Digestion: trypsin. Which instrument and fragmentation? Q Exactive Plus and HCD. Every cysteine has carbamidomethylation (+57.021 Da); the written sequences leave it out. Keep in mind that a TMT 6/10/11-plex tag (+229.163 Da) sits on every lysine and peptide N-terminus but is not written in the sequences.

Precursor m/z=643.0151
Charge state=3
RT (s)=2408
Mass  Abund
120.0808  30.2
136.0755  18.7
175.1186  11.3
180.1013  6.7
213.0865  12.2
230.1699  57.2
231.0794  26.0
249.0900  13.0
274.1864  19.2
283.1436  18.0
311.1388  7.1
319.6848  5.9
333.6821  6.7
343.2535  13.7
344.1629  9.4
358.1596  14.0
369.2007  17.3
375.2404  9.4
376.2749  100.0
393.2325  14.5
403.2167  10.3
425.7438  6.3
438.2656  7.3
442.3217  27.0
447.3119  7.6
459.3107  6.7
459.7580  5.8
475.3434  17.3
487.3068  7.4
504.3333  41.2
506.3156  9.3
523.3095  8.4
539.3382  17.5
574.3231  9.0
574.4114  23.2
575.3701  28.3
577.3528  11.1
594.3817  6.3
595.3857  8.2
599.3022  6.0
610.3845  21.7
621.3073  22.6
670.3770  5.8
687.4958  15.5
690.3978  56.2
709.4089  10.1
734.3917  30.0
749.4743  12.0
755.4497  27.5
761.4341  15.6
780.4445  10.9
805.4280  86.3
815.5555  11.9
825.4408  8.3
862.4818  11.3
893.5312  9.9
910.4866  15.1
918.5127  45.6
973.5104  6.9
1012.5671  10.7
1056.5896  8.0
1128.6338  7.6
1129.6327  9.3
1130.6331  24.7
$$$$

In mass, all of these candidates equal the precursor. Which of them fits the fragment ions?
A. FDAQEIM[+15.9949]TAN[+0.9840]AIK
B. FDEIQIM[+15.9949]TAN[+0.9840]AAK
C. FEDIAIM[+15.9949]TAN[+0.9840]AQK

C, FEDIAIM[+15.9949]TAN[+0.9840]AQK.

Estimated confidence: near certain
Labelled peaks: 376.2749 y1; 805.4280 b5; 230.1699 intact tag; 690.3978 y4; 918.5127 b6; 504.3333 y2; 120.0808 immonium F; 734.3917 b4; 575.3701 y3; 231.0794 internal-M[+15.9949]T-H2O; 621.3073 b3; 761.4341 y5; 358.1596 internal-EDI; 249.0900 internal-M[+15.9949]T; 862.4818 y6; 1129.6327 y9-CH4SO; 487.3068 y2-NH3